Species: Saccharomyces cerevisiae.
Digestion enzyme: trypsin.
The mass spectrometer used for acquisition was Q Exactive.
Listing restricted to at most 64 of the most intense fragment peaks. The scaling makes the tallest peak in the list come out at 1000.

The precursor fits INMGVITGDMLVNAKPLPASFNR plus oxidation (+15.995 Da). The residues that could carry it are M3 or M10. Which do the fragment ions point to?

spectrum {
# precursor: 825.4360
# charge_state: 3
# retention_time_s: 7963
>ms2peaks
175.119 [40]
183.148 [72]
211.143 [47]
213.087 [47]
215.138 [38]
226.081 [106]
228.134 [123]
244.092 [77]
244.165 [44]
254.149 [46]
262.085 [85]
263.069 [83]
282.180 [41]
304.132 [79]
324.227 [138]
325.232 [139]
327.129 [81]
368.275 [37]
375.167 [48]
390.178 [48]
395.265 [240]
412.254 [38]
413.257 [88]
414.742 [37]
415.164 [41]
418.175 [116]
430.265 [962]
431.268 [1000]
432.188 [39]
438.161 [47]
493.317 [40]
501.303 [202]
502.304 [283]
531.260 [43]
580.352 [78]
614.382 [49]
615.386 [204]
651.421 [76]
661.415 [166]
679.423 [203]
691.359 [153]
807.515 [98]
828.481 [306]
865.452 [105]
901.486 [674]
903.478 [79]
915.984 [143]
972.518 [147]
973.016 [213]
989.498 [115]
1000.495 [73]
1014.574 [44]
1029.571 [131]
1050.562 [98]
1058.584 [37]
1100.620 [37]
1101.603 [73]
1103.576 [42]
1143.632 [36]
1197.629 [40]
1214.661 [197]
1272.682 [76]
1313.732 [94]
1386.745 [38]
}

Evidence: y16^2 at 865.452, y17^2 at 915.984 and y18^2 at 972.518. Fits M3. Does not fit M10. The position is M3, as in INM[+15.9949]GVITGDMLVNAKPLPASFNR.

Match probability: 99%
Ion assignments:
mz,ion
175.119,y1
228.134,b2
282.180,int(LPA)
304.132,int(M[+15.9949]GV)
375.167,b3
415.164,b4-NH3
418.175,int(NM[+15.9949]GV)
432.188,b4
531.260,b5
691.359,y6
865.452,y16^2
901.486,y8
915.984,y17^2
972.518,y18^2
973.016,y18^2 iso1
1029.571,y9
1050.562,y20^2
1100.620,y10
1197.629,y11-NH3
1214.661,y11
1313.732,y12